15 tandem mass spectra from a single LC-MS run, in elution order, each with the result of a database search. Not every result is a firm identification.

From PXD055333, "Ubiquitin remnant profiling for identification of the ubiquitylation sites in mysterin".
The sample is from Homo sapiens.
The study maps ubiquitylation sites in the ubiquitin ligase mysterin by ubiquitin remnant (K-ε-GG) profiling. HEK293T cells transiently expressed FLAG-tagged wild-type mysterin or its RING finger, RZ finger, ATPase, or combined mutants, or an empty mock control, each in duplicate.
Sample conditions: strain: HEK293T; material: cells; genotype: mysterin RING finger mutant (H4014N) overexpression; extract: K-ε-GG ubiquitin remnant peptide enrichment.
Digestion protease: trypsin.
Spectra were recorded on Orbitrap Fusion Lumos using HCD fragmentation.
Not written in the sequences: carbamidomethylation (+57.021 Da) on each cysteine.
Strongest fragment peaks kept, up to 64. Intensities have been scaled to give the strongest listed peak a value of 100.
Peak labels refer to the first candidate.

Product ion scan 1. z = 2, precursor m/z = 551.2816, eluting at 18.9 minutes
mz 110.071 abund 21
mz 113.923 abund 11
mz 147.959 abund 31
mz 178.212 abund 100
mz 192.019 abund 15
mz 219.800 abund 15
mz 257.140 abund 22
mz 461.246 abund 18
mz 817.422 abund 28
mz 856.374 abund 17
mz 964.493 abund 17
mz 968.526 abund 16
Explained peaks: 817.422 = y6, 257.140 = a2, 110.071 = immonium H, 461.246 = y4, 964.493 = y7
First choice: HFNK[GG]TGQR
Posterior probability: 0.90
Mods: a diglycine remnant of ubiquitin on K4
Observed mass: 1100.549 Da
Residues the ladder does not order: N3-K4, T5-R8

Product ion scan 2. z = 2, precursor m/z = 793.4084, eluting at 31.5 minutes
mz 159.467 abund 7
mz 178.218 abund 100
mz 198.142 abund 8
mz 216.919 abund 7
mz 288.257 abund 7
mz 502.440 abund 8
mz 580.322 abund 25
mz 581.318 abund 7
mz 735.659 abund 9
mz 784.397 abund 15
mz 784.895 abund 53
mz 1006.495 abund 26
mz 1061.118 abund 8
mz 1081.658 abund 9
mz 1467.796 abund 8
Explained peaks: 784.895 = prec-NH3 2+, 1006.495 = b7, 580.322 = y4, 784.397 = prec-H2O 2+
First choice: IYK[GG]TDRDKYNR
Posterior probability: 0.60
Observed mass: 1584.802 Da

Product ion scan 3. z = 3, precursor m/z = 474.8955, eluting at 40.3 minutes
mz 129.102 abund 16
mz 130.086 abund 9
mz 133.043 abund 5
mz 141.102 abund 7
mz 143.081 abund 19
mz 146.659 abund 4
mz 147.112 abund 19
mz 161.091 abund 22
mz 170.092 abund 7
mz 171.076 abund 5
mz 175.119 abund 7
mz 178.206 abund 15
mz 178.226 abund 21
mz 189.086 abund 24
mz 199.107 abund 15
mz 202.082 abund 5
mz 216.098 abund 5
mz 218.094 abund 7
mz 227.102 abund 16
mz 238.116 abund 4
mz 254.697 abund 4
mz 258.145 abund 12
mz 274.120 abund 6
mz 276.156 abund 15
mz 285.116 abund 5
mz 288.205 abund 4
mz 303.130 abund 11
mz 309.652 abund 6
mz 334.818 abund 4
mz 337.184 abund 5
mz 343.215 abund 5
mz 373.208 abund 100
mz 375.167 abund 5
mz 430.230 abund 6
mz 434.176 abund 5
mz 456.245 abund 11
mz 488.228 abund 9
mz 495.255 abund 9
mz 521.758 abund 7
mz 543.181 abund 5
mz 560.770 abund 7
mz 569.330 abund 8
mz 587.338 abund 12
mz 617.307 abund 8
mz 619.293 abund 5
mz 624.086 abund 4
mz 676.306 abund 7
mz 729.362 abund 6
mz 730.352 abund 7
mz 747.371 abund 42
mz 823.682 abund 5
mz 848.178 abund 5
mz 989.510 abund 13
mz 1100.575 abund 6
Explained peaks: 373.208 = y3, 747.371 = y6, 189.086 = b2, 161.091 = a2, 147.112 = y1, 227.102 = int. PE, 129.102 = y1-H2O, 199.107 = int. TP, 276.156 = y2, 989.510 = y7, 587.338 = y5, 258.145 = y2-H2O, 303.130 = b3, 456.245 = y4-H2O, 495.255 = y7 2+, 130.086 = y1-NH3, 488.228 = int. NMK[GG], 569.330 = y5-H2O, 617.307 = int. K[GG]CLT, 730.352 = y6-NH3, 560.770 = y8 2+, 676.306 = b5, 729.362 = y6-H2O, 274.120 = int. CL, 133.043 = immonium C(cam), 375.167 = int. CLT, 434.176 = b4, 171.076 = b2-H2O, 216.098 = int. TN, 285.116 = b3-H2O
First choice: STNMK[GG]CLTPEK
Posterior probability: 0.99
Mods: a diglycine remnant of ubiquitin on K5
Observed mass: 1421.665 Da
Residues the ladder does not order: S1-T2, L7-T8

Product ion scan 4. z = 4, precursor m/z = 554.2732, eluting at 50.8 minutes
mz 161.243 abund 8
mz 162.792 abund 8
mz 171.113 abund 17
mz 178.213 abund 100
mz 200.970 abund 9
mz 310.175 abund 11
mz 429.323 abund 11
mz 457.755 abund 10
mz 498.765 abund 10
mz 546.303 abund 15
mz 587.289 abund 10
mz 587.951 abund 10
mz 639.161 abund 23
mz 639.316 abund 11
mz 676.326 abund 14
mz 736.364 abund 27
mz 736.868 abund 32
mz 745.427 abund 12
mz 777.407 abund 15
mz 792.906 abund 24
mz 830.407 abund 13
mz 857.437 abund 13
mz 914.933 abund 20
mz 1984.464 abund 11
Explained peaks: 736.868 = y11 2+ 13C, 736.364 = y11 2+, 792.906 = y12 2+, 914.933 = y14 2+, 171.113 = b2, 857.437 = y13 2+, 310.175 = y2, 587.289 = y4
First choice: GLNTDELGQKEEAK[GG]NYYK
Posterior probability: 0.50
Close rivals: GLNTDELGQK[GG]EEAKNYYK - 0.35
Observed mass: 2213.064 Da

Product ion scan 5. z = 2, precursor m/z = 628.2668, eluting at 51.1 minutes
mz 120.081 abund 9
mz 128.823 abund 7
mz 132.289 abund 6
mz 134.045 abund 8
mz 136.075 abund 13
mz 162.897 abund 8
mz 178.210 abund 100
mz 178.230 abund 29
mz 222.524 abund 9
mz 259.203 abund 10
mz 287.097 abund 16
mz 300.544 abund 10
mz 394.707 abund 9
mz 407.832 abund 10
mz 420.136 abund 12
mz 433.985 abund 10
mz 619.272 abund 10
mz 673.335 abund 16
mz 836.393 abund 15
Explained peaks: 673.335 = b5, 287.097 = int. GGGD, 836.393 = b6, 136.075 = immonium Y, 420.136 = y5, 619.272 = prec-H2O 2+, 134.045 = y1
First choice: K[GG]LADMYGGGDD
Posterior probability: 0.90
Mods: a diglycine remnant of ubiquitin on K1
Observed mass: 1254.519 Da
Residues the ladder does not order: K1-M5, G7-D10

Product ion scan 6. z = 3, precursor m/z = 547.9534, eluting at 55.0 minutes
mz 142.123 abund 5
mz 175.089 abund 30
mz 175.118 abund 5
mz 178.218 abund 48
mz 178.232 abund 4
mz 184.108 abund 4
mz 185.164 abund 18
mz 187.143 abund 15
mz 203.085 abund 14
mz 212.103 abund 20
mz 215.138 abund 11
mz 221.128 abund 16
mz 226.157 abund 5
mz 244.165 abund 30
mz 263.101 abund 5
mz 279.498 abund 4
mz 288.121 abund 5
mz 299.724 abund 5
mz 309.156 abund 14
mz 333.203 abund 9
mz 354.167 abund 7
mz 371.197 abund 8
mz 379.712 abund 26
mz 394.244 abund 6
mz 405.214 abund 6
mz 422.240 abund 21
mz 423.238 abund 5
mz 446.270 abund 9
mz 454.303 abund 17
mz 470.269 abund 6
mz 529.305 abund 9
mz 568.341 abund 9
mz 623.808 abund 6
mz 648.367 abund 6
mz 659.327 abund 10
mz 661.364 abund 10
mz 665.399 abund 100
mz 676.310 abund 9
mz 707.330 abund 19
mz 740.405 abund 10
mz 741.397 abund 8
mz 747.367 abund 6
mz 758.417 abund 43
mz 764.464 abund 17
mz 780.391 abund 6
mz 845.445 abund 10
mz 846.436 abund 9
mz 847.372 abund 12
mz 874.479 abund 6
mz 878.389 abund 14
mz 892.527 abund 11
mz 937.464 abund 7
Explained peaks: 665.399 = y6, 244.165 = y2, 175.089 = a2, 422.240 = int. PNPL, 454.303 = y4, 764.464 = y7, 203.085 = b2, 309.156 = int. PNP, 878.389 = b7, 892.527 = y8, 333.203 = y6 2+, 568.341 = y5, 648.367 = y6-NH3, 226.157 = y2-H2O
First choice: MASSMK[GG]QVPNPLPK
Posterior probability: 0.99
Mods: a diglycine remnant of ubiquitin on K6
Observed mass: 1640.838 Da
Residues the ladder does not order: M1-A2, S3-K6, P11-L12, P13-K14

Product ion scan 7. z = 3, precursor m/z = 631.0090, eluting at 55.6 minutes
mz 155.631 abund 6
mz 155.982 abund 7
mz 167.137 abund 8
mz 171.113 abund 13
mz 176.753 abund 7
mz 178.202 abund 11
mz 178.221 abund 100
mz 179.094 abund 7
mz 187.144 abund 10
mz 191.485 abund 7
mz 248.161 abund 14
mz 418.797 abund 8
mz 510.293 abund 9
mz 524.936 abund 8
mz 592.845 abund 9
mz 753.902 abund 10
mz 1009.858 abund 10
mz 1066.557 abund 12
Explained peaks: 248.161 = y2, 171.113 = b2, 753.902 = y12 2+, 510.293 = y4
First choice: AVTIAK[GG]QANCPLYVTK
Posterior probability: 0.90
Mods: a diglycine remnant of ubiquitin on K6
Observed mass: 1890.005 Da
Residues the ladder does not order: A1-V2, T3-I4, A5-L12, Y13-V14, T15-K16

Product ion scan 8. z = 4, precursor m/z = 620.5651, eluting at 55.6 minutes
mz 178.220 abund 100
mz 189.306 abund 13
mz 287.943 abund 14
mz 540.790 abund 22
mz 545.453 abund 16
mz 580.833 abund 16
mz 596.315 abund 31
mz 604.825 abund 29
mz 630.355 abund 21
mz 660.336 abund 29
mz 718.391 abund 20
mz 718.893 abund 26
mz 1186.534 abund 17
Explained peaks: 596.315 = y11-NH3 2+, 604.825 = y11 2+, 660.336 = y12-NH3 2+, 718.893 = y13 2+ 13C, 540.790 = y10 2+, 630.355 = y6, 718.391 = y13 2+
First choice: M[Oxidation]QLDNPSK[GG]VQQAELHTGSLPR
Posterior probability: 0.60
Observed mass: 2478.231 Da

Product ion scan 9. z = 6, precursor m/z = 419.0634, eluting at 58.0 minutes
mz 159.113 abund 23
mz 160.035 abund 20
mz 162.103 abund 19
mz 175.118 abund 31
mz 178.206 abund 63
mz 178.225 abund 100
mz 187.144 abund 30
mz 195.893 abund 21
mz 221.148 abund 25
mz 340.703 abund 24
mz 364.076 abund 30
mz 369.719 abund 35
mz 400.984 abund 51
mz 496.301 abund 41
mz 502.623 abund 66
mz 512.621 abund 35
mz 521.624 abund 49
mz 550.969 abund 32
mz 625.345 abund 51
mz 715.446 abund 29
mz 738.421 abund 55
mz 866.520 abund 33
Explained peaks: 738.421 = y6, 625.345 = y5, 496.301 = y4, 369.719 = y6 2+, 512.621 = y13 3+, 866.520 = y7, 175.118 = y1
First choice: IK[GG]EENFVSPKEEVKLEAHIR
Posterior probability: 0.60
Close rivals: IKEENFVSPK[GG]EEVKLEAHIR - 0.25
Observed mass: 2508.337 Da

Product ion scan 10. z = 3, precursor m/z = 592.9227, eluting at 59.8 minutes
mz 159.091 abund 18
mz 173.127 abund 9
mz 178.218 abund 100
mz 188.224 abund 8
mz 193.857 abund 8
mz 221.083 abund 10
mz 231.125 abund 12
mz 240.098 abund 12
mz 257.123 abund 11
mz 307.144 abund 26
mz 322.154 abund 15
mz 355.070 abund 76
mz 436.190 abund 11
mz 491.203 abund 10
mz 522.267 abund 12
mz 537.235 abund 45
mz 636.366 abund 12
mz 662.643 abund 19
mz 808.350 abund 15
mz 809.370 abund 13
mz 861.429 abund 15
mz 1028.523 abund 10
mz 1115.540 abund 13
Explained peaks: 537.235 = y4, 307.144 = y2, 159.091 = immonium W, 322.154 = a2, 808.350 = y7, 436.190 = y3
First choice: WYK[GG]FDDGDVTECK
Posterior probability: 0.90
Mods: a diglycine remnant of ubiquitin on K3
Observed mass: 1775.746 Da
Residues the ladder does not order: W1-D6, G7-V9, C12-K13

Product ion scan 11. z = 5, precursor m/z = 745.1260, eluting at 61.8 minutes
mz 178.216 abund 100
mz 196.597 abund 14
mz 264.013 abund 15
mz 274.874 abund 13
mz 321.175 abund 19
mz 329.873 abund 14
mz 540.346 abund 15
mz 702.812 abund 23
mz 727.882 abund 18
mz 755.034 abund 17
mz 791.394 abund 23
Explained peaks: 702.812 = y13 2+, 791.394 = b13 2+, 321.175 = y3, 540.346 = b4
First choice: K[GG]IALESEGRPEEQMESDNCSGGDDDWTHLSSK
Posterior probability: 0.60
Observed mass: 3720.594 Da

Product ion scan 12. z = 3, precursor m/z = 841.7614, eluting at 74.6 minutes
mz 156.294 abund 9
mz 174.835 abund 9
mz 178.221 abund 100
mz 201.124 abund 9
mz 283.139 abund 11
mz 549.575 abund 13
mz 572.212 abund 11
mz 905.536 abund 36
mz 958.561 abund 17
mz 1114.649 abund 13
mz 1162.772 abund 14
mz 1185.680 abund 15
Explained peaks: 958.561 = y8, 1185.680 = y11, 1114.649 = y10, 201.124 = y2-NH3
First choice: EAMYNQLGLTGCAGVASNK[GG]LLAK
Posterior probability: 0.55
Observed mass: 2522.262 Da

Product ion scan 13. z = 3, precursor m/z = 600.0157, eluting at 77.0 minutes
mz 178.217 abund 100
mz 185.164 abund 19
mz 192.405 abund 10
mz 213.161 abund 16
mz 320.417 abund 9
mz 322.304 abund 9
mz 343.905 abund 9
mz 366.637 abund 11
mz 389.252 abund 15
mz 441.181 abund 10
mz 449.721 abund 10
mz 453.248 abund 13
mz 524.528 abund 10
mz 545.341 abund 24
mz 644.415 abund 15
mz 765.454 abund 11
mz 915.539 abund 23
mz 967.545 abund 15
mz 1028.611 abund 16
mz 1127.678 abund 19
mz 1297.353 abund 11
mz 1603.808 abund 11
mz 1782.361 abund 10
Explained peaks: 545.341 = y4, 915.539 = y8, 1127.678 = y10, 185.164 = a2, 213.161 = b2, 1028.611 = y9, 644.415 = y5, 389.252 = y2
First choice: VILESEVIAEAVGVK[GG]K
Posterior probability: 0.85
Mods: a diglycine remnant of ubiquitin on K15
Observed mass: 1797.025 Da
Residues the ladder does not order: V1-I2, L3-E6, A9-A11, G13-V14, K15-K16

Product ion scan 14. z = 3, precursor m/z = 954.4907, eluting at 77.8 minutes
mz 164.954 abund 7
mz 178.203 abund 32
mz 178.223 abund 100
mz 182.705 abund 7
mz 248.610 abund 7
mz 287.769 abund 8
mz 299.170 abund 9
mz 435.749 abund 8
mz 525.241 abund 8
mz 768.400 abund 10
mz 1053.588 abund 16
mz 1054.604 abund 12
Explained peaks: 1053.588 = y8, 768.400 = b7-NH3, 299.170 = b3
First choice: NALKQETEVELYNEFPEPIK[GG]LDK
Posterior probability: 0.45
Close rivals: NALKQETEVELYNEFPEPIKLDK[GG] - 0.10
Observed mass: 2860.450 Da

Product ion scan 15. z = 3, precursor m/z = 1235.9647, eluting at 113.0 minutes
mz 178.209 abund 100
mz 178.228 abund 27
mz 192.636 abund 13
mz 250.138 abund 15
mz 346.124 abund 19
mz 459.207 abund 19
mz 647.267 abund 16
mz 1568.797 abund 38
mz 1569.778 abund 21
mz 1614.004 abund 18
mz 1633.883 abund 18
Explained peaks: 459.207 = b4, 346.124 = b3, 1633.883 = y14
First choice: ESEILPEM[Oxidation]ASQFPEEILLASCVSVWKTAAVLK[GG]
Posterior probability: 0.30
Close rivals: ESEILPEM[Oxidation]ASQFPEEILLASCVSVWK[GG]TAAVLK - 0.25
Observed mass: 3704.872 Da